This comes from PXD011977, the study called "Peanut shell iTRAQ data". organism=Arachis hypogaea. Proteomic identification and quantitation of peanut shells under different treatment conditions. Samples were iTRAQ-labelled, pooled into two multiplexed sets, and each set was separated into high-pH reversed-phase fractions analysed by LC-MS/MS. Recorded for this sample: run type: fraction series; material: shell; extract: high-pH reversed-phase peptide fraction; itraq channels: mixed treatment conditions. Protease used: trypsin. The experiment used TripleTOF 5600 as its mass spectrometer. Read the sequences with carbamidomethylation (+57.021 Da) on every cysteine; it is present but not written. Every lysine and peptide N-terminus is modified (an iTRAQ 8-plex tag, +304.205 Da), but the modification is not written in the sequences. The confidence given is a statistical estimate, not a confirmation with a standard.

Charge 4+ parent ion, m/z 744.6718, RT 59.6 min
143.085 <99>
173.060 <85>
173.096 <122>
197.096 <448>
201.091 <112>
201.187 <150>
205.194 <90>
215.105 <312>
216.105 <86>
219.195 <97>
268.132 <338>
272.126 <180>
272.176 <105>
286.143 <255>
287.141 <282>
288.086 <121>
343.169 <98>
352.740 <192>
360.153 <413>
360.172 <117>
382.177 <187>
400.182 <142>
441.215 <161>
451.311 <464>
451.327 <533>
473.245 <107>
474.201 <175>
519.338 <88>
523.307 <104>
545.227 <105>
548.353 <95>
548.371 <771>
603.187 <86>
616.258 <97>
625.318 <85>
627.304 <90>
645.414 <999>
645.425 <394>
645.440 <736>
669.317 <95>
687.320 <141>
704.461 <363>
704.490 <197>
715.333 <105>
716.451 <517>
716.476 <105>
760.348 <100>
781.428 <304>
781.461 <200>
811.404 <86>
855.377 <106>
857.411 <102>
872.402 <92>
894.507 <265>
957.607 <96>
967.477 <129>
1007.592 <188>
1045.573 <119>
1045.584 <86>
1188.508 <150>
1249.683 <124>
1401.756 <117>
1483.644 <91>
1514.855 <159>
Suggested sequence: TLFDLLQNIVLIQDPEDPRK (0.90)
PTMs: only the fixed ones | Elemental formula: C121[13C]14H223N33[15N]2O39 | Monoisotopic mass: 2974.6953 Da | Error: -12.5 ppm | Matched intensity: 18% | Bonds covered: 10 of 19 | Measured neutral mass: 2974.658 Da
Peak identities: 451.311 is y(1), 704.461 is y(3), 352.740 is y(3)^2, 1045.584 is y(6), 1401.756 is y(9), 1514.855 is y(10), 519.338 is b(2), 781.428 is b(4), 894.507 is b(5), 1007.592 is b(6), 1249.683 is b(8)